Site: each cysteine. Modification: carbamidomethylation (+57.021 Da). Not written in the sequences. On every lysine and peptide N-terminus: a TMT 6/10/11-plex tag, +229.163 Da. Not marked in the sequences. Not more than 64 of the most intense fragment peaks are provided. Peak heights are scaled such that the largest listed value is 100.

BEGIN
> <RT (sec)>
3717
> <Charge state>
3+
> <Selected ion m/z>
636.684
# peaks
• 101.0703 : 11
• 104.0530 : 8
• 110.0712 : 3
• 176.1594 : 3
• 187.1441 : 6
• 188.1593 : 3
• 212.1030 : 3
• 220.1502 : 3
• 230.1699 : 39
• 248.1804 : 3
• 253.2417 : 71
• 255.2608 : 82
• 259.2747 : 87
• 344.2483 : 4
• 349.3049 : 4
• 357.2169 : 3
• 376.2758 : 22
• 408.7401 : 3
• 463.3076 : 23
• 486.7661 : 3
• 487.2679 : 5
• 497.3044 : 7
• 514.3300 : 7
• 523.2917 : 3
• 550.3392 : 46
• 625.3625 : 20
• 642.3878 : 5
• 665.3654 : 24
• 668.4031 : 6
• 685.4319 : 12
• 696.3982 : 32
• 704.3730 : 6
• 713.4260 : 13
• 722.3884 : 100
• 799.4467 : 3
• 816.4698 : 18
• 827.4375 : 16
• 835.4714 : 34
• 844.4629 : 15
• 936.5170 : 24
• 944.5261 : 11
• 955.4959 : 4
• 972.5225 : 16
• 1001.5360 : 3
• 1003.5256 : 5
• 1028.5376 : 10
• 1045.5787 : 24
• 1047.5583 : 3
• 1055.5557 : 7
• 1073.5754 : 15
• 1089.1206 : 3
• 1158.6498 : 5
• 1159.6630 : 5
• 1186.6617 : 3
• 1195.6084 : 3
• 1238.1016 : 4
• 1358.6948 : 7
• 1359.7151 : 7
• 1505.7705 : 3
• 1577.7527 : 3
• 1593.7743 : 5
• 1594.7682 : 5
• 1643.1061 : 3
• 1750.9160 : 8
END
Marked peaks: y1 (376.2758); y2 (463.3076); y3 (550.3392); y4 (665.3654); y5 (722.3884); y6 (835.4714); y7 (936.5170); y9 (1195.6084); b2 (514.3300); b3 (642.3878); b4 (713.4260); b4^2+ (357.2169); b5 (844.4629); b6 (972.5225); b6^2+ (486.7661); b7 (1073.5754); b8 (1186.6617); b10 (1358.6948); y5-18 (704.3730); y8-17 (1047.5583); b2-17 (497.3044); b3-17 (625.3625); b4-17 (696.3982); b5-17 (827.4375); b6-17 (955.4959); b7-18 (1055.5557); a4 (685.4319); a5 (816.4698); a6 (944.5261); a7 (1045.5787); imm Q (101.0703); imm M (104.0530); cleaved tag (230.1699)
Best candidate: RQQAMQTLGDSSK, almost certain
PTMs: only the fixed ones | Chemical formula: C73[13C]8H140N22[15N]2O26S | Intensity explained: 62% | Backbone bonds with an ion: 11 of 12 | Protein match: Uncharacterized protein (MGAL_10B036217, A0A8B6EYQ6) | Neutral mass: 1907.030 Da

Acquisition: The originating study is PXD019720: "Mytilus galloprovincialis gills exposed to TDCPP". The sample derives from Mytilus galloprovincialis. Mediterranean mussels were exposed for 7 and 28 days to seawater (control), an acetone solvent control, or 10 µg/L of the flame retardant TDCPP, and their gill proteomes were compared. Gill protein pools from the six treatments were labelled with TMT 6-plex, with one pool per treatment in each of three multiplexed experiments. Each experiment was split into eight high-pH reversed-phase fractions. Sample conditions: run type: fraction series; material: gills; mixed conditions: control, solvent control (acetone) and TDCPP 10 µg/L at 7 and 28 days; extract: high pH reversed-phase peptide fraction; fraction: fraction 5. Protein cleavage by trypsin. Analysis was carried out on LTQ Orbitrap Elite.